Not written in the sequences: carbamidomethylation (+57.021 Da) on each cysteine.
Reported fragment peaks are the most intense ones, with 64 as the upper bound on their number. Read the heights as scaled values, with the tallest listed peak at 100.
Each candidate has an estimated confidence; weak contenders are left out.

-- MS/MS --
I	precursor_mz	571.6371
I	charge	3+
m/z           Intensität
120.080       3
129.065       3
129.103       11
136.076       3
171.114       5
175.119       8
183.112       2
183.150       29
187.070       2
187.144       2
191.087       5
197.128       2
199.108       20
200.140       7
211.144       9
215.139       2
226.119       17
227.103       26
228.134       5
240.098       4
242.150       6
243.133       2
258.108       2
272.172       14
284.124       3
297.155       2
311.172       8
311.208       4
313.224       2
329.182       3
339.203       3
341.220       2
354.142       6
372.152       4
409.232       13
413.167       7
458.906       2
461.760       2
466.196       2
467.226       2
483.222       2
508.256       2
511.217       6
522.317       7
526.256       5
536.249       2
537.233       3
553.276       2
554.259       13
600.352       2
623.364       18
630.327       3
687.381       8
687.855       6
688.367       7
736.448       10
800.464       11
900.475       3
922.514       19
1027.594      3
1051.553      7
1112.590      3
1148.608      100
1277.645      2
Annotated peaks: 175.119 y1, 272.172 y2, 409.232 y3, 522.317 y4, 623.364 y5, 736.448 y6, 922.514 y8, 461.760 y8^2, 1051.553 y9, 1148.608 y10, 1277.645 y11, 687.855 y12^2, 129.065 b2, 226.119 b3, 339.203 b4, 630.327 y11-H2O^2, 311.208 a4, 183.150 internal PL-CO, 187.070 internal EG, 187.144 internal IT-CO, 197.128 internal IT-H2O, 199.108 internal PE-CO, 211.144 internal PL, 215.139 internal IT, 227.103 internal PE, 243.133 internal EI, 284.124 internal PEG, 413.167 internal EPEG
ID: GAPLPEPEGEITIHPR
Chance of being right: 99%
Modifications: none | Elemental formula: C76H121N21O24 | Explained intensity: 68% | Backbone bonds with an ion: 13 of 15 | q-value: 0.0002 | Protein's organism: Streptomyces rimosus | Measured neutral mass: 1711.889 Da

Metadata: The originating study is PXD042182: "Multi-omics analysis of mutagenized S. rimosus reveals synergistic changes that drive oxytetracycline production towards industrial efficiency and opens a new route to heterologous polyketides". Biological source: Streptomyces rimosus subsp. rimosus. The sample: material: cells. The enzyme used for digestion was trypsin. Instrument = Q Exactive HF. Where isotope peaks gave a fragment's charge, it was converted to its singly charged m/z.